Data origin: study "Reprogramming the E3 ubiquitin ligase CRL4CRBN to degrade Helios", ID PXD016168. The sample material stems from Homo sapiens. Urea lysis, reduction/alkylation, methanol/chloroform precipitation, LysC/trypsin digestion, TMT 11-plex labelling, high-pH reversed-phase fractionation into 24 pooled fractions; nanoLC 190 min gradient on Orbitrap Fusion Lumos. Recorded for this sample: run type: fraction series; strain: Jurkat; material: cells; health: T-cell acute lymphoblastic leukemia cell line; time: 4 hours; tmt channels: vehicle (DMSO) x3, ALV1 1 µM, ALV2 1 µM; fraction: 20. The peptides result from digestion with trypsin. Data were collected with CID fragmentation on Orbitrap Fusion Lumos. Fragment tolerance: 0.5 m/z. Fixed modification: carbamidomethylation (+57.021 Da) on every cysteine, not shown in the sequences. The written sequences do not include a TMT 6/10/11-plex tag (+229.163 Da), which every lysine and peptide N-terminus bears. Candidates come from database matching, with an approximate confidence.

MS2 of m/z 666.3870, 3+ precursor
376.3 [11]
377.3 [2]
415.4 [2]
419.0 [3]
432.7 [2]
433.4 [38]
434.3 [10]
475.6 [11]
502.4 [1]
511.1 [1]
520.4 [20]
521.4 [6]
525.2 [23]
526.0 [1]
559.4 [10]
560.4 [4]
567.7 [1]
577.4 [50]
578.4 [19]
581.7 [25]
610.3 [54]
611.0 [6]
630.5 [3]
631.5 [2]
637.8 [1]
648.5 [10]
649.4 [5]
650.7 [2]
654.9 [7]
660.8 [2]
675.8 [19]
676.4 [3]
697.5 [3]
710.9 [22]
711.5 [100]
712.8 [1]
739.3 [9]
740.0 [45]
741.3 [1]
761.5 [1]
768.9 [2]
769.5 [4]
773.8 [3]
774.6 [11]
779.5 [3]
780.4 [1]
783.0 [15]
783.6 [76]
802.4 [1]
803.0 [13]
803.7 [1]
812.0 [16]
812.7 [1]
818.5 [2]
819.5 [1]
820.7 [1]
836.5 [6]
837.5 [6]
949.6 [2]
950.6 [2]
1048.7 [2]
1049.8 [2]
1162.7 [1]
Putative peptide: HPVCLLVLGMAGSGK
Conf.: 99%
Mods: only the fixed ones | Calculated mass: 1996.1368 Da | Precursor mass error: +1.2 ppm | Intensity explained: 52% | Bonds covered: 6 of 14 | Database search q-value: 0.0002
Explained peaks:
  376.3 y(1)
  377.3 y(1) 13C
  433.4 y(2)
  434.3 y(2) 13C
  475.6 y(8)++ or b(6)++
  520.4 y(3)
  521.4 y(3) 13C
  525.2 y(9)++ or b(7)++
  559.4 y(4)-H2O
  577.4 y(4)
  578.4 y(4) 13C
  581.7 y(10)++ or b(8)++
  610.3 b(9)++
  630.5 y(5)-H2O
  648.5 y(5)
  649.4 y(5) 13C
  675.8 b(10)++
  710.9 b(11)++
  739.3 b(12)++
  779.5 y(6)
  780.4 y(6) 13C
  783.0 b(13)++